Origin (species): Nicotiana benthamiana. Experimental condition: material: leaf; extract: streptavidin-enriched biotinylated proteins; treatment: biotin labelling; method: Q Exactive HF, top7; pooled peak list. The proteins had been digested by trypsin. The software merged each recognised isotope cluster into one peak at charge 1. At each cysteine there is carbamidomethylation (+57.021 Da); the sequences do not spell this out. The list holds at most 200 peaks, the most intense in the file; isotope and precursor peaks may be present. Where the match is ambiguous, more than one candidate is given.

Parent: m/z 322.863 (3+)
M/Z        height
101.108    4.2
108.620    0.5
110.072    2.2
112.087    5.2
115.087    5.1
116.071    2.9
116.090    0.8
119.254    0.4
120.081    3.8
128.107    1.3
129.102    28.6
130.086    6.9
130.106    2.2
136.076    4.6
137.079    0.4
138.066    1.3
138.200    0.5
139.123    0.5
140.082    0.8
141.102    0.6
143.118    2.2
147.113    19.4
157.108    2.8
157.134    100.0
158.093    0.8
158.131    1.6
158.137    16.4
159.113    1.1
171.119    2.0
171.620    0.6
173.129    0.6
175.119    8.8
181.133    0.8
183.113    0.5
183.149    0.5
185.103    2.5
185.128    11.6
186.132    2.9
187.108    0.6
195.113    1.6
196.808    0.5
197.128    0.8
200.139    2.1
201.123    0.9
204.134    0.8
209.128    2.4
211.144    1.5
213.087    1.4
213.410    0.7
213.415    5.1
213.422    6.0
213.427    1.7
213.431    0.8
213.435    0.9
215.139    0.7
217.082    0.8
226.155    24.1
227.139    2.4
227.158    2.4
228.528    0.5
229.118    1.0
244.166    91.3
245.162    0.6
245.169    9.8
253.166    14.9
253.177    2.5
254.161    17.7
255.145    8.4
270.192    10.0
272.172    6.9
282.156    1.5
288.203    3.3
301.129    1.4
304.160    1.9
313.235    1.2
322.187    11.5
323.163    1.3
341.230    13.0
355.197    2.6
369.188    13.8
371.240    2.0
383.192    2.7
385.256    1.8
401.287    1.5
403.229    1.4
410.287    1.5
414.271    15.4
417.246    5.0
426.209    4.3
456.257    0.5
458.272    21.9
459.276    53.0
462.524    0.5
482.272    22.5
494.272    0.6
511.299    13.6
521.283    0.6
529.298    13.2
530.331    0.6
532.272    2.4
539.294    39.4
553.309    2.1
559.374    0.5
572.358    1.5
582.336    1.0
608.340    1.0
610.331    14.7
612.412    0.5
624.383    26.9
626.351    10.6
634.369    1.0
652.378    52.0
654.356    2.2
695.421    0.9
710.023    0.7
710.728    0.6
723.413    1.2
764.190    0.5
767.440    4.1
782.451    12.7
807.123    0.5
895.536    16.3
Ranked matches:
  ALRPN(+0.98)GLPK, firm, 99%
Calculated monoisotopic mass: 965.5658 Da | Explained intensity: 58% | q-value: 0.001 | Residues whose order the peaks leave open: none
Labelled peaks:
147.11: y1 +K
244.17: y2 +P
414.27: y4 +GL
529.30: y5 +N(+0.98)
626.35: y6 +P
782.45: y7 +R
895.54: y8 +L
185.13: b2 +AL
341.23: b3 +R
171.12: b3^2
553.31: b5 +PN(+0.98)
610.33: b6 +G
723.41: b7 +L
129.10: y1-H2O
130.09: y1-NH3
226.16: y2-H2O
227.14: y2-NH3
157.13: a2
313.24: a3
582.34: a6
695.42: a7
183.15: LP-CO internal
211.14: LP internal
213.09: PN(+0.98) internal
254.16: RP internal
270.19: LR internal
369.19: RPN(+0.98) internal
383.19: PN(+0.98)GL internal
426.21: RPN(+0.98)G internal
482.27: LRPN(+0.98) internal
101.11: immonium K
112.09: immonium R-NH3
130.11: y1-H2O iso1
158.14: a2 iso1
171.62: b3^2 iso1
186.13: b2 iso1
227.16: y2-H2O iso1
245.17: y2 iso1